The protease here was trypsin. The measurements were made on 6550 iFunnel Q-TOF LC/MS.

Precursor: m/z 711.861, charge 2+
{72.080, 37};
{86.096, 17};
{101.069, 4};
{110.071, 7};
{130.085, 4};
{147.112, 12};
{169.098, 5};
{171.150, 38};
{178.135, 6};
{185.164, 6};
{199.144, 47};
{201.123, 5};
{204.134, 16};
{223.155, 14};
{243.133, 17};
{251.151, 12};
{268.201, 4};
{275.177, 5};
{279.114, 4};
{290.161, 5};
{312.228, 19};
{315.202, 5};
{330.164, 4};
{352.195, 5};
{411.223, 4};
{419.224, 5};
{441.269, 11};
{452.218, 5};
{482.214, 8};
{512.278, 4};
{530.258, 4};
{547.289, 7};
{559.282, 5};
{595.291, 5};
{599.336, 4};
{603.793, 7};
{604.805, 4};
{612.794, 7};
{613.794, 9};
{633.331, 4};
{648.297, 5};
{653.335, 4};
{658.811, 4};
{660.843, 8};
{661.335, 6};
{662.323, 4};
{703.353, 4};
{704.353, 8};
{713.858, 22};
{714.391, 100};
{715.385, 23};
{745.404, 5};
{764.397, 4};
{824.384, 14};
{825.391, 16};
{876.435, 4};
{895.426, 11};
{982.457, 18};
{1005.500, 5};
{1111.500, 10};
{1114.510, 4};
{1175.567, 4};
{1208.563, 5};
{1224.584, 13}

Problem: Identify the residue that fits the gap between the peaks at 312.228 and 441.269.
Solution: With a residue mass of 129.043, glutamate (E) matches the gap of 129.041.

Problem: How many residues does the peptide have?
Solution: Residue count: 14.

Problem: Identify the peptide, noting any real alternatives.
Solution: VVLESAYNQGSAGK (prob. 99%)

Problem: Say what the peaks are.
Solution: imm(V) (72.08), imm(L/I) (86.10), y1-17 (130.09), y1 (147.11), a2 (171.15), b2 (199.14), y2 (204.13), internal-LE (243.13), b3 (312.23), internal-LES (330.16), y5 (419.22), b4 (441.27), y6-17 (530.26), b6 (599.34), y12-18^2+ (603.79), y12^2+ (612.79), y13^2+ (662.32), parent-17^2+ (703.35), y8 (824.38), y9 (895.43), y10 (982.46), y11 (1111.50), y12 (1224.58)